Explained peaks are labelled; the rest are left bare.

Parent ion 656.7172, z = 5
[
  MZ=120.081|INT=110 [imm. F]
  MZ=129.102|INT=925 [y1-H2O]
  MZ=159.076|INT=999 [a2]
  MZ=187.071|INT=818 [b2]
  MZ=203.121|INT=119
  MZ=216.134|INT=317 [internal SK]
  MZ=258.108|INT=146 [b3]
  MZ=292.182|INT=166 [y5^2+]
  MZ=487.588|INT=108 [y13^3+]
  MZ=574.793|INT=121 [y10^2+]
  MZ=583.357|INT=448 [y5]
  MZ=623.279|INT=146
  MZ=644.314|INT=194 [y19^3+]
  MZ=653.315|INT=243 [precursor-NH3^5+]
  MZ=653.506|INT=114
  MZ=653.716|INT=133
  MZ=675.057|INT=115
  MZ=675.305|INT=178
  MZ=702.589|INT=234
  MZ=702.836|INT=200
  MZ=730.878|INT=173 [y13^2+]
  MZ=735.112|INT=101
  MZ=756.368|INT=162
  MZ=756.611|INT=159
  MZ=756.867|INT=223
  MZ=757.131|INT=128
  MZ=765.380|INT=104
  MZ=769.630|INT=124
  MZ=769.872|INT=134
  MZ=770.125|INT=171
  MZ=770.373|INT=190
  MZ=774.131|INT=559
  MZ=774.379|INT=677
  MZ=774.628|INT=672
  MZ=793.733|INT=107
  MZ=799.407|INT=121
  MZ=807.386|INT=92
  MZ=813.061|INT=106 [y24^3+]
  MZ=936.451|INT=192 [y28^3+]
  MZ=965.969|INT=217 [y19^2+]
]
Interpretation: DAASKPSGEGSFSKPGDGGSPSKPSDHEPPKNK (confidence 0.90)
Backbone bonds with an ion: 8 of 32; Source protein: Insulin receptor substrate 4 (IRS4, O14654); Protein positions: 853-885; Taxon: Homo sapiens; Precursor neutral mass: 3278.550 Da

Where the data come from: Sample origin: Homo sapiens. Sample details: strain: HEK293T; medium: DMEM with 10% fetal calf serum and 2 mM glutamine; method: Q Exactive, HCD, label-free. The proteins had been digested by trypsin. Ions fragmented via HCD.